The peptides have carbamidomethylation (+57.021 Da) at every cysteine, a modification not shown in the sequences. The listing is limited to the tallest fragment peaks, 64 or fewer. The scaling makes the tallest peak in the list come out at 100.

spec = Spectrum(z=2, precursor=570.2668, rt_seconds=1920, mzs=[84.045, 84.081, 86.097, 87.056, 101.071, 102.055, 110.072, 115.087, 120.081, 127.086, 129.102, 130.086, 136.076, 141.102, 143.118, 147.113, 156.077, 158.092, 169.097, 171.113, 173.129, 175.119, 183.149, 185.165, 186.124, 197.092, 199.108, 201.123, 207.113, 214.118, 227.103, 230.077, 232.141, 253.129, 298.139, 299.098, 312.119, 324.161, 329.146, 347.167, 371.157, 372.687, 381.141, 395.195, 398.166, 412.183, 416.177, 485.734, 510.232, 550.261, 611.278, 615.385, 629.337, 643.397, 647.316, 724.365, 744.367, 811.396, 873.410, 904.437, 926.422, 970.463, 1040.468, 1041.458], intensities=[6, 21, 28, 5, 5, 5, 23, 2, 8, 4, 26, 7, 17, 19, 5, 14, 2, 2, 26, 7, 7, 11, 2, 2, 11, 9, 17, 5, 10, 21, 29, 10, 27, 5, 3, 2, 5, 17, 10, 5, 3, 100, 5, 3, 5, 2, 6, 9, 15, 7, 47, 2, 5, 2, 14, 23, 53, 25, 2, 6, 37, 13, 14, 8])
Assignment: VNDSLTYDGR
Confidence in the match: 0.99
Mass error: -5.6 ppm
Bond coverage: 9 of 9
Neutral mass: 1138.519 Da
Peaks accounted for: 175.119 = y1, 232.141 = y2, 347.167 = y3, 510.232 = y4, 611.278 = y5, 724.365 = y6, 811.396 = y7, 926.422 = y8, 1040.468 = y9, 214.118 = b2, 329.146 = b3, 416.177 = b4, 158.092 = y1-NH3, 197.092 = b2-NH3, 312.119 = b3-NH3, 398.166 = b4-H2O, 186.124 = a2, 86.097 = imm. L/I, 87.056 = imm. N, 136.076 = imm. Y

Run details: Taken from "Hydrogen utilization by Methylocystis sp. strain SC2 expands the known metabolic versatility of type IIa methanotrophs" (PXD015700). Sample source (organism): Methylocystis hydrogenophila. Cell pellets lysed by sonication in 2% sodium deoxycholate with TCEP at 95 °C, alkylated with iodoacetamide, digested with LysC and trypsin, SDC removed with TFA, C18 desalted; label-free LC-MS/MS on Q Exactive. Recorded for this sample: strain: SC2; material: cells. The peptides result from digestion with trypsin. The mass spectrometer used for acquisition was Q Exactive.